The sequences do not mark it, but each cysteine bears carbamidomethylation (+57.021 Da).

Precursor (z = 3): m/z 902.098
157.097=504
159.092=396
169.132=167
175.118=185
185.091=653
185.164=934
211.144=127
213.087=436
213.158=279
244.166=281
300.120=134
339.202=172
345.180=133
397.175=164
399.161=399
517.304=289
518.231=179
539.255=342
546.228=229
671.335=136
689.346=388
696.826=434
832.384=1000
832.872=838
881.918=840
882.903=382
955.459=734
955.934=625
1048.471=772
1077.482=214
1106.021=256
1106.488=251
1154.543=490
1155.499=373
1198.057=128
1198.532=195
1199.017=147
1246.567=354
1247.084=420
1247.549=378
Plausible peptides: {"IVPSPDWFVGVDSLDLCDGDRWR": "99%"}
PTMs: only the fixed ones | Molecular formula: C121H178N32O37S | Matched intensity: 66% | Bonds covered: 13 of 22 | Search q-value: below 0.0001 | Organism: Homo sapiens | Neutral mass: 2703.272 Da | Order not fixed by the main ion series: I1-V2, G10-D12, S13-D15, L16-D18, G19-D20, R21-W22
What each peak is:
175.118	y1
517.304	y3
689.346	y5
345.180	y5++
1077.482	y8
539.255	y8++
696.826	y11++
832.384	y14++
881.918	y15++
955.459	y16++
1048.471	y17++
1106.021	y18++
1154.543	y19++
1198.057	y20++
1246.567	y21++
213.158	b2
671.335	y5-H2O
185.164	a2
157.097	int(VG)
185.091	int(PS)
213.087	int(PD)
300.120	int(SPD)
397.175	int(PSPD)
159.092	Imm-W

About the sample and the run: The analysed material came from Homo sapiens. Sample details: material: whole ejaculate; clinical group: healthy normozoospermic fertile. The enzyme used for digestion was trypsin. MS/MS acquired on Q Exactive HF.